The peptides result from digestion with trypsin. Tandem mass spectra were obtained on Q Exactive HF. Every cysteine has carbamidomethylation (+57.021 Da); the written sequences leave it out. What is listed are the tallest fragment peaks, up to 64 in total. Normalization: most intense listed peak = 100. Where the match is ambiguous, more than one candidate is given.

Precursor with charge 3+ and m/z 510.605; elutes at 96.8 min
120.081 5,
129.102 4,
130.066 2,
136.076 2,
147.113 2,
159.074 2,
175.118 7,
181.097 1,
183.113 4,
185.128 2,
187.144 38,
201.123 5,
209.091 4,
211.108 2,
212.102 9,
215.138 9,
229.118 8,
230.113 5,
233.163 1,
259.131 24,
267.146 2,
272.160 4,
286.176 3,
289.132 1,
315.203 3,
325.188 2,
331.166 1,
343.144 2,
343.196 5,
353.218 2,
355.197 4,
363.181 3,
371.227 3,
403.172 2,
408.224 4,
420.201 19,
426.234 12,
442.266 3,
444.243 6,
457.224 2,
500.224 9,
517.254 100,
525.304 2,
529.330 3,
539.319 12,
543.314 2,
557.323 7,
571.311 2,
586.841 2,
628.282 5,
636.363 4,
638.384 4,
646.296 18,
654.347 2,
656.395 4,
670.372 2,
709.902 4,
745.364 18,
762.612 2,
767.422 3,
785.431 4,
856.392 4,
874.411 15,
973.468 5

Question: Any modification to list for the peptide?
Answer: No, there is none to report.

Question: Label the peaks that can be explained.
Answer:
175.118	y1 +R
363.181	y3 +GM
420.201	y4 +G
517.254	y5 +P
259.131	y5++
646.296	y6 +E
745.364	y7 +V
874.411	y8 +E
973.468	y9 +V
215.138	b2 +TI
286.176	b3 +A
444.243	b5 +SA
557.323	b6 +L
656.395	b7 +V
785.431	b8 +E
289.132	y2-NH3
403.172	y4-NH3
500.224	y5-NH3
628.282	y6-H2O
856.392	y8-H2O
355.197	b4-H2O
426.234	b5-H2O
539.319	b6-H2O
638.384	b7-H2O
767.422	b8-H2O
187.144	a2
529.330	a6
159.074	AS internal
185.128	IA internal
201.123	VE-CO internal
211.108	VE-H2O internal
212.102	PGG internal
229.118	VE internal
230.113	ASA internal
272.160	IAS internal
343.144	PGGM internal
343.196	IASA internal
371.227	SALV internal

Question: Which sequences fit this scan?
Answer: TIASALVEVEPGGMR
ID confidence: 0.99

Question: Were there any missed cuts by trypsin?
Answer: No missed cleavages.

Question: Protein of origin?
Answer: Oxalate decarboxylase (BATR1942_14555, A0ABN3ZFJ5), residues 256 to 270.

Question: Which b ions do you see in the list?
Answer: b2, b3, b5, b6, b7 and b8.

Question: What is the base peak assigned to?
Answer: Peak at m/z 517.254, assigned y5: the last 5 residues (PGGMR), charge 1+.